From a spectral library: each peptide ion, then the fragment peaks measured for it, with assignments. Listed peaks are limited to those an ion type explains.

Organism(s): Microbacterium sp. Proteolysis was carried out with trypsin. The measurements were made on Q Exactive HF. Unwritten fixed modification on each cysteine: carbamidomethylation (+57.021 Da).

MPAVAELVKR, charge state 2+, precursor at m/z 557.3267
104.053 [57] immonium M
141.102 [17] internal PA-CO
169.097 [45] internal PA
175.119 [32] y1
201.105 [22] a2
229.099 [19] b2
268.165 [25] internal PAV
282.126 [3] b3-H2O
300.137 [60] b3
303.216 [5] y2
339.203 [10] internal PAVA
371.212 [15] a4
399.208 [6] b4
402.285 [6] y3
491.806 [59] y9²⁺
515.366 [18] y4
581.330 [3] internal PAVAEL
644.408 [26] y5
715.447 [100] y6
814.516 [59] y7
885.551 [78] y8
982.603 [45] y9
Match confidence: confident